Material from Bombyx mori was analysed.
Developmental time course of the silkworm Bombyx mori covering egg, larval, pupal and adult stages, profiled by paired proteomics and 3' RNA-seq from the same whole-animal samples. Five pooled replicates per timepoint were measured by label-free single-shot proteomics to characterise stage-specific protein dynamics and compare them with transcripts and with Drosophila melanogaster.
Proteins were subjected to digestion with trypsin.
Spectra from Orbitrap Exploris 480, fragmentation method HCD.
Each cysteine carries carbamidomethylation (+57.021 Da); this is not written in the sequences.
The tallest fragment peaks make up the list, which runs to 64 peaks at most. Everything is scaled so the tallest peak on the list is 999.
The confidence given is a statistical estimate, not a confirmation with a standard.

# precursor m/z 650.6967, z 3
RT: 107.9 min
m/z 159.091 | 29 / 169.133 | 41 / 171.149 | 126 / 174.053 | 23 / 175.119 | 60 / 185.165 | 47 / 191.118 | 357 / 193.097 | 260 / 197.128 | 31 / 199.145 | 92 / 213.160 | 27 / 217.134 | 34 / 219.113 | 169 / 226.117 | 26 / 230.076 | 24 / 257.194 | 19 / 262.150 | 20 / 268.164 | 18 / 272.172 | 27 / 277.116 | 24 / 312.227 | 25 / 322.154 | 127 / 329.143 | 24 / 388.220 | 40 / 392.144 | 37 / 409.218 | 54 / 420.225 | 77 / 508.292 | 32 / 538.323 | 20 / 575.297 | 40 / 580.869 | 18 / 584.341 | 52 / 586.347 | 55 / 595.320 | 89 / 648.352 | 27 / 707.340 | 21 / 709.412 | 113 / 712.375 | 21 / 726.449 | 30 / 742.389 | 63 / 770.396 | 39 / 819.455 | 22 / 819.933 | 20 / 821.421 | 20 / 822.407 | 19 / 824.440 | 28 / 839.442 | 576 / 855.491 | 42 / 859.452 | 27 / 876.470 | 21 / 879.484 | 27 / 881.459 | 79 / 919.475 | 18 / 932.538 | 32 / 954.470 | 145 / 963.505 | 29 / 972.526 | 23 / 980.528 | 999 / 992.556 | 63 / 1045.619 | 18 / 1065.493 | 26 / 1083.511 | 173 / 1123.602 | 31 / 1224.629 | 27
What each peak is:
* 175.119 = y1
* 272.172 = y2
* 855.491 = y7
* 992.556 = y8
* 1123.602 = y9
* 770.396 = y13^2+
* 819.933 = y14^2+
* 876.470 = y15^2+
* 199.145 = b2
* 312.227 = b3
* 726.449 = b7
* 1224.629 = b11
* 879.484 = b16-H2O^2+
* 171.149 = a2
Sequence: VVLVSDLTMHELEVLPR, 99%
Formula: C87H148N22O26S
Calculated mass: 1949.0656 Da
Precursor error: +1.4 ppm
Order not shown by the fragments: S5-L7, L12-L15
Further peaks fit a co-eluting peptide: AFEDPFSVFSR [z=2] - b2 219.113, y2 262.150, y3 409.218, y4 508.292, y5 595.320, y6 742.389, y7 839.442, y8 954.470, y9 1083.511